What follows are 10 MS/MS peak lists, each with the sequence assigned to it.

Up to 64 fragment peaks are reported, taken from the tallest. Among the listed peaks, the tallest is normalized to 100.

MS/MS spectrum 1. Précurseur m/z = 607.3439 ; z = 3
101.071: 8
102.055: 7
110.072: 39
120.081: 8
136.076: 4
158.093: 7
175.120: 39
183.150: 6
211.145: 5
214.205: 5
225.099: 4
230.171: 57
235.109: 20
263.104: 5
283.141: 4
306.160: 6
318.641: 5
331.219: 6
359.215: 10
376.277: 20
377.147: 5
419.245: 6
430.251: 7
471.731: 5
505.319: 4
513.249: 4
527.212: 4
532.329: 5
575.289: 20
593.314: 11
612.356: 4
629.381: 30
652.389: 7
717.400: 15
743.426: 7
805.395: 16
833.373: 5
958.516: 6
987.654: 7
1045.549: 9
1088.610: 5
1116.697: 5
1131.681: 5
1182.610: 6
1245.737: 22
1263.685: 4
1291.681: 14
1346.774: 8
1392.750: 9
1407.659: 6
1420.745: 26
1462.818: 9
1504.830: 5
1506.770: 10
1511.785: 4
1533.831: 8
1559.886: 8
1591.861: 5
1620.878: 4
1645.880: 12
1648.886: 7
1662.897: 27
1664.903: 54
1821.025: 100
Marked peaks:
| m/z | ion |
|---|---|
| 175.12 | y1 +R |
| 987.65 | y6 |
| 1116.70 | y7 +E |
| 1245.74 | y8 +E |
| 359.22 | b1 +[TMT6plex]-E |
| 575.29 | b3 +TD |
| 833.37 | b5 +EE |
| 1291.68 | b7 +TK[TMT6plex] |
| 158.09 | y1-NH3 |
| 331.22 | a1 |
| 1263.69 | a7 |
| 101.07 | imm(Q) |
| 102.06 | imm(E) |
| 230.17 | cleaved tag |
Proposed peptide: [TMT6plex]-ETDEETK[TMT6plex]QILR (confidence 0.99)
Elemental formula: C72[13C]8H136N18[15N]2O27
Mass error: +0.3 ppm

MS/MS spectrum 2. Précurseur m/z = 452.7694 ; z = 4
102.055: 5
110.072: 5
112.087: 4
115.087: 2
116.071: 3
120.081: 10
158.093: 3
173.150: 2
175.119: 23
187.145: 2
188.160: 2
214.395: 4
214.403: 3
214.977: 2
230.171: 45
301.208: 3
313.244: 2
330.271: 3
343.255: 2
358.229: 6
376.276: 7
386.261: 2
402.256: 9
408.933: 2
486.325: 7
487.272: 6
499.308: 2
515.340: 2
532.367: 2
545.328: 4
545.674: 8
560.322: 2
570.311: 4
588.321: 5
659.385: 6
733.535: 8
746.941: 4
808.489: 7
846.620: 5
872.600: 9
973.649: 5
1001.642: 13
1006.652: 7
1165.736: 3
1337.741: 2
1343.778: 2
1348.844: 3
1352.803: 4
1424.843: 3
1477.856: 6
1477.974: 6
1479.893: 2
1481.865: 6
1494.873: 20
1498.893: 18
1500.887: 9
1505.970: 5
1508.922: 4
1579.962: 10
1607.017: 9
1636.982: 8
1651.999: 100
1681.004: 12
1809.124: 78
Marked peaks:
| m/z | ion |
|---|---|
| 376.28 | y1 +K[TMT6plex] |
| 733.54 | y2 +K[TMT6plex] |
| 846.62 | y3 +L |
| 1006.65 | y4 +C[Carbamidomethyl] |
| 358.23 | b1 +[TMT6plex]-Q |
| 487.27 | b2 +E |
| 588.32 | b3 +T |
| 570.31 | b3-H2O |
| 560.32 | a3 |
| 102.06 | imm(E) |
| 230.17 | cleaved tag |
Proposed peptide: [TMT6plex]-QETVDC[Carbamidomethyl]LK[TMT6plex]K[TMT6plex] (confidence 0.90)
Elemental formula: C70[13C]12H141N16[15N]3O23S
Mass error: +0.2 ppm

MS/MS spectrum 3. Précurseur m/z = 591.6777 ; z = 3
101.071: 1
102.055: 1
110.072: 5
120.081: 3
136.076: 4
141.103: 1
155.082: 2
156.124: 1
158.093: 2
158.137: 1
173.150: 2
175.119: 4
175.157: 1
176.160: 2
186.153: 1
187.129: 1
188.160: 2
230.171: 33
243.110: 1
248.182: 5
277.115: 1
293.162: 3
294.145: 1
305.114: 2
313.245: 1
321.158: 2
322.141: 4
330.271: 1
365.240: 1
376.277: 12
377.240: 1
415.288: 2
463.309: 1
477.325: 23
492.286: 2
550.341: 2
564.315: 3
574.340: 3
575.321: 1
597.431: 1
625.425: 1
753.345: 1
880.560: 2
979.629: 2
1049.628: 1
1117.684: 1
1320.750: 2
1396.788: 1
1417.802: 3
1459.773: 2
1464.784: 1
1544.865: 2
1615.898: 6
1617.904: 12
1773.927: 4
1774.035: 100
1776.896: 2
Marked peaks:
| m/z | ion |
|---|---|
| 376.28 | y1 +K[TMT6plex] |
| 463.31 | y2 +S |
| 550.34 | y3 +S |
| 1396.79 | y8 |
| 377.24 | b1 +[TMT6plex]-F |
| 753.35 | b4 +C[Carbamidomethyl]SE |
| 102.06 | imm(E) |
| 120.08 | imm(F) |
| 230.17 | cleaved tag |
Proposed peptide: [TMT6plex]-FC[Carbamidomethyl]SEIK[TMT6plex]SSK[TMT6plex] (confidence 0.90)
Elemental formula: C70[13C]12H136N15[15N]3O22S
Mass error: +0.1 ppm

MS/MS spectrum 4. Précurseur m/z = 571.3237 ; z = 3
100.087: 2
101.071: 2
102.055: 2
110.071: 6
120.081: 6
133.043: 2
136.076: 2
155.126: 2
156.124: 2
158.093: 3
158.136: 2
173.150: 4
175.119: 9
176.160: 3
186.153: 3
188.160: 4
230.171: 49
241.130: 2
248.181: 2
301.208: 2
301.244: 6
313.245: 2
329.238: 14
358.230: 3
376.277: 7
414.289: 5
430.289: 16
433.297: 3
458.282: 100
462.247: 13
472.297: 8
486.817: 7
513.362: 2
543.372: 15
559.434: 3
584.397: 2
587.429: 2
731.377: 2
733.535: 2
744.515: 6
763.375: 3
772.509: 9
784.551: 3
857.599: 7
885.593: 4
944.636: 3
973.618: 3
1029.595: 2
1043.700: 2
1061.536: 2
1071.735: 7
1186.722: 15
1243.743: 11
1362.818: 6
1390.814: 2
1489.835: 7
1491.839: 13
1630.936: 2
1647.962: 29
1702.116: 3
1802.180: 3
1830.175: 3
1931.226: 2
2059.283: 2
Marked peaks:
| m/z | ion |
|---|---|
| 175.12 | y1 +R |
| 587.43 | b1 +[TMT6plex]-K[TMT6plex] |
| 772.51 | b3 +GQ |
| 885.59 | b4 +I |
| 486.82 | b5++ +S |
| 1186.72 | b7 +VD |
| 1243.74 | b8 +G |
| 1390.81 | b9 +F |
| 158.09 | y1-NH3 |
| 462.25 | y4-CH4SO |
| 763.38 | y7-CH4SO |
| 1061.54 | y10-CH4SO |
| 559.43 | a1 |
| 744.52 | a3 |
| 857.60 | a4 |
| 1362.82 | a9 |
| 101.07 | imm(Q) |
| 120.08 | imm(F) |
| 230.17 | cleaved tag |
Proposed peptide: [TMT6plex]-K[TMT6plex]GQISVDGFM[Oxidation]R (confidence 0.99)
Elemental formula: C69[13C]8H128N18[15N]2O21S
Mass error: -0.0 ppm

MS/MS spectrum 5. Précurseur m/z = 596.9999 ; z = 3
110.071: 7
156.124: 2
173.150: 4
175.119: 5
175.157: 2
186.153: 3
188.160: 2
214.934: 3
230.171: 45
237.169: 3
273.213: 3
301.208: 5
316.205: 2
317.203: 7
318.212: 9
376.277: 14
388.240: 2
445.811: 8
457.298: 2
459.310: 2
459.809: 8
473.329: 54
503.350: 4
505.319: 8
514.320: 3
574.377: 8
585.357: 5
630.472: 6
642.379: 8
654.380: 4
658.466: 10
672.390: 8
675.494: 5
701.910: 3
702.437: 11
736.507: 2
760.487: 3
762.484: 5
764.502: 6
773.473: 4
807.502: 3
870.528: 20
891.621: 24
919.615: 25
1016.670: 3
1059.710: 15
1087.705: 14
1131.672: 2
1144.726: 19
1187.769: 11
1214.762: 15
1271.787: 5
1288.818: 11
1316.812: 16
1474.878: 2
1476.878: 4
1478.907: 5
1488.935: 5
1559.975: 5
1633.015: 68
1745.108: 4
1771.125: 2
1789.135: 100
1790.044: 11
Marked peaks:
| m/z | ion |
|---|---|
| 376.28 | y1 +K[TMT6plex] |
| 505.32 | y2 +E |
| 642.38 | y3 +H |
| 457.30 | b3 +[TMT6plex]-GAV |
| 514.32 | b4 +G |
| 585.36 | b5 +A |
| 672.39 | b6 +S |
| 654.38 | b6-H2O |
| 110.07 | imm(H) |
| 230.17 | cleaved tag |
Proposed peptide: [TMT6plex]-GAVGASVTSSTHEK[TMT6plex] (confidence 0.90)
Elemental formula: C70[13C]8H131N19[15N]2O26
Mass error: -0.3 ppm

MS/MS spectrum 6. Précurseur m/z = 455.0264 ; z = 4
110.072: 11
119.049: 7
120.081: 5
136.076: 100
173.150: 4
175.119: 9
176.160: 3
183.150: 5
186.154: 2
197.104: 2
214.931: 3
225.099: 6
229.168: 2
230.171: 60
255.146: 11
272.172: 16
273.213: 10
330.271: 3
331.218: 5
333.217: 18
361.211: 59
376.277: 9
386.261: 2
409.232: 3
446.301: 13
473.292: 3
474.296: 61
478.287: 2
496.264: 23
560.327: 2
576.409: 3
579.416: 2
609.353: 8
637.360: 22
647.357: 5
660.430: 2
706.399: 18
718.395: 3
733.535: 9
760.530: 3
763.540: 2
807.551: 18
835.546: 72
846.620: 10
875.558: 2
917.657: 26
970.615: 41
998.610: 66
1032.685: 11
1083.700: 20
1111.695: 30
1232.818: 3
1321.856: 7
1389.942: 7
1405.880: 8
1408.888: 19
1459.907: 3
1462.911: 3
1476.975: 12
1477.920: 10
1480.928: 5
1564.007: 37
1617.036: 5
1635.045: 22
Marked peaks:
| m/z | ion |
|---|---|
| 175.12 | y1 +R |
| 272.17 | y2 +P |
| 409.23 | y3 +H |
| 496.26 | y4 +S |
| 609.35 | y5 +I |
| 706.40 | y6 +P |
| 331.22 | b1 +[TMT6plex]-T |
| 478.29 | b2 +F |
| 835.55 | b3 +K[TMT6plex] |
| 998.61 | b4 +Y |
| 1111.70 | b5 +L |
| 255.15 | y2-NH3 |
| 807.55 | a3 |
| 970.62 | a4 |
| 1083.70 | a5 |
| 197.10 | SH-CO internal |
| 225.10 | SH internal |
| 110.07 | imm(H) |
| 120.08 | imm(F) |
| 136.08 | imm(Y) |
| 230.17 | cleaved tag |
Proposed peptide: [TMT6plex]-TFK[TMT6plex]YLPISHPR (confidence 0.99)
Elemental formula: C81[13C]8H139N19[15N]2O19
Mass error: -0.0 ppm

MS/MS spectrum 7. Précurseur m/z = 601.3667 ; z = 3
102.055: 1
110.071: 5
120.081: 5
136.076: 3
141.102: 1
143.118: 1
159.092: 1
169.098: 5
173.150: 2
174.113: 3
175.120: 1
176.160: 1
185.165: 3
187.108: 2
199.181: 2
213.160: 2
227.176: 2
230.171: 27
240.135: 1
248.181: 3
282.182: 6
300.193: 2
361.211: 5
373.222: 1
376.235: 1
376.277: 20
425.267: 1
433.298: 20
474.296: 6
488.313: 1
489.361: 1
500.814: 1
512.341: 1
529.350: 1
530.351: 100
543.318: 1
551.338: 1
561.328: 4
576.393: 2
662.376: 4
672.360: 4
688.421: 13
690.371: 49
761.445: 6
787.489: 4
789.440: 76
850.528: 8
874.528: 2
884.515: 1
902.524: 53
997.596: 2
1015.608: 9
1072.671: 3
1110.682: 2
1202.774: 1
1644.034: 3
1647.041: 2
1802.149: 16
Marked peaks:
| m/z | ion |
|---|---|
| 376.28 | y1 +K[TMT6plex] |
| 433.30 | y2 +G |
| 530.35 | y3 +P |
| 688.42 | y5 +SA |
| 787.49 | y6 +V |
| 361.21 | b1 +[TMT6plex]-M |
| 474.30 | b2 +L |
| 561.33 | b3 +S |
| 690.37 | b4 +E |
| 789.44 | b5 +V |
| 902.52 | b6 +L |
| 1015.61 | b7 +L |
| 512.34 | y3-H2O |
| 543.32 | b3-H2O |
| 672.36 | b4-H2O |
| 884.52 | b6-H2O |
| 997.60 | b7-H2O |
| 662.38 | a4 |
| 761.45 | a5 |
| 874.53 | a6 |
| 141.10 | AP-CO internal |
| 169.10 | AP internal |
| 185.17 | VL-CO internal |
| 187.11 | VS internal |
| 199.18 | LL-CO internal |
| 213.16 | VL internal |
| 227.18 | LL internal |
| 282.18 | LVS-H2O internal |
| 300.19 | LVS internal |
| 102.06 | imm(E) |
| 230.17 | cleaved tag |
Proposed peptide: [TMT6plex]-MLSEVLLVSAPGK[TMT6plex] (confidence 0.99)
Elemental formula: C76[13C]8H146N16[15N]2O22S
Mass error: -0.3 ppm

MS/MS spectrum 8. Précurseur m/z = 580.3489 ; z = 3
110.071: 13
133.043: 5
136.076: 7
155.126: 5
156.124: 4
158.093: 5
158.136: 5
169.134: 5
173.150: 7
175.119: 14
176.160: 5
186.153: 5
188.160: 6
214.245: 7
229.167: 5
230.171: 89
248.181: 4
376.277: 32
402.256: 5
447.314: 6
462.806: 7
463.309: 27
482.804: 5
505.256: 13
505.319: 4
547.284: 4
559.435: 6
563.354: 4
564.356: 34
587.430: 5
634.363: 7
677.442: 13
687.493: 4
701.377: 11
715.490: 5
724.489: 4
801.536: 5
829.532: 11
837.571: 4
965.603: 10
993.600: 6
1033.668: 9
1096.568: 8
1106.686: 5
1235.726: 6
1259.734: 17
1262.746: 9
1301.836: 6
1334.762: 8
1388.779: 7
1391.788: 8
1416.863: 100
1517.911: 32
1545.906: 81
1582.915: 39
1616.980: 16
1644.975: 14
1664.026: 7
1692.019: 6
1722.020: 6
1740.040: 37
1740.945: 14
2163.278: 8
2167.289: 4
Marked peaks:
| m/z | ion |
|---|---|
| 376.28 | y1 +K[TMT6plex] |
| 505.32 | y2 +E |
| 634.36 | y3 +E |
| 587.43 | b1 +[TMT6plex]-K[TMT6plex] |
| 715.49 | b2 +Q |
| 829.53 | b3 +N |
| 559.44 | a1 |
| 687.49 | a2 |
| 801.54 | a3 |
| 136.08 | imm(Y) |
| 230.17 | cleaved tag |
Proposed peptide: [TMT6plex]-K[TMT6plex]QNYLEEK[TMT6plex] (confidence 0.90)
Elemental formula: C70[13C]12H134N15[15N]3O22
Mass error: +0.9 ppm

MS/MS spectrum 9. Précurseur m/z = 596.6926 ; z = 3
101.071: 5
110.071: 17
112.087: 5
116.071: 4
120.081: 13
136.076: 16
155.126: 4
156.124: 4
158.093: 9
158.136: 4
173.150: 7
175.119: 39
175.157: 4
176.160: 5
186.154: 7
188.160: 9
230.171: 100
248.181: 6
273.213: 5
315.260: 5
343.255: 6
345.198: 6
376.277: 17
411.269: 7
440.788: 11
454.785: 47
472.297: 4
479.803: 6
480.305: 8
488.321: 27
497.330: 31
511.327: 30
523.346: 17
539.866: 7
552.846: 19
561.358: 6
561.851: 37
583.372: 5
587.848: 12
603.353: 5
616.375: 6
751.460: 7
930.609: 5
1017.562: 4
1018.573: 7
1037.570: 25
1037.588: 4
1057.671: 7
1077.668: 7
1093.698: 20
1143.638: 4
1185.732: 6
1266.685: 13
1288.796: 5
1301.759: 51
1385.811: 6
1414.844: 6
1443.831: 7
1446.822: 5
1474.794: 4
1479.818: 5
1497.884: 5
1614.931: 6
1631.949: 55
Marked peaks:
| m/z | ion |
|---|---|
| 175.12 | y1 +R |
| 488.32 | y4 +LTV |
| 603.35 | y5 +D |
| 343.26 | b1 +[TMT6plex]-L |
| 472.30 | b2 +E |
| 479.80 | b4++ +K[TMT6plex]E |
| 1057.67 | b5 +V |
| 1185.73 | b6 +Q |
| 158.09 | y1-NH3 |
| 315.26 | a1 |
| 101.07 | imm(Q) |
| 112.09 | imm(R-NH3) |
| 230.17 | cleaved tag |
Proposed peptide: [TMT6plex]-LEK[TMT6plex]EVQDLTVR (confidence 0.90)
Elemental formula: C73[13C]8H140N18[15N]2O24
Mass error: +0.1 ppm

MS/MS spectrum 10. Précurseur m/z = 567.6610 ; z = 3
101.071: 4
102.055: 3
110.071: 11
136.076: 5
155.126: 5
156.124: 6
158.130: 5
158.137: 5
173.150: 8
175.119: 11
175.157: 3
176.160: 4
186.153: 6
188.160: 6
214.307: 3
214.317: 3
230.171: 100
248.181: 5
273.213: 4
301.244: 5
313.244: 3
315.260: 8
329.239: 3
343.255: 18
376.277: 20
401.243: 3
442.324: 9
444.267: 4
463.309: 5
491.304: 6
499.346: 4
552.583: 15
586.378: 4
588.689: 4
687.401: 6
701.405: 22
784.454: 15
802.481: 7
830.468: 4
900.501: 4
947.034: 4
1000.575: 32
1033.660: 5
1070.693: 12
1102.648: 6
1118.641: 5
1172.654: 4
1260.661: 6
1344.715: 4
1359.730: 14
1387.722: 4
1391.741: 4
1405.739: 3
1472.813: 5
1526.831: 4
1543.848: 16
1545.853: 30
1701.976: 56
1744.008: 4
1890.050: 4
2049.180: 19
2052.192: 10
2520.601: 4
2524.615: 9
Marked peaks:
| m/z | ion |
|---|---|
| 376.28 | y1 +K[TMT6plex] |
| 491.30 | y2 +D |
| 401.24 | y5++ +PGR |
| 1000.58 | y7 +QA |
| 343.26 | b1 +[TMT6plex]-L |
| 442.32 | b2 +V |
| 499.35 | b3 +G |
| 586.38 | b4 +S |
| 701.41 | b5 +D |
| 900.50 | b7 +QA |
| 687.40 | y4-NH3 |
| 784.45 | y5-NH3 |
| 315.26 | a1 |
| 101.07 | imm(Q) |
| 230.17 | cleaved tag |
Proposed peptide: [TMT6plex]-LVGSDQAPGRDK[TMT6plex] (confidence 0.99)
Elemental formula: C67[13C]8H127N19[15N]2O23
Mass error: -0.7 ppm

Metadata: This sample is of Homo sapiens origin. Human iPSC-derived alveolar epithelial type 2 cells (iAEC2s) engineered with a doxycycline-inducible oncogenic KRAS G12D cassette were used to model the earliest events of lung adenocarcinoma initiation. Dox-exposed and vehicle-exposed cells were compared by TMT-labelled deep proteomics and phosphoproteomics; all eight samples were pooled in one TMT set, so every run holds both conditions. Proteins were digested with trypsin. The measurements were made on Q Exactive HF-X. Fragments with a clear isotope pattern were recalculated as singly charged ions.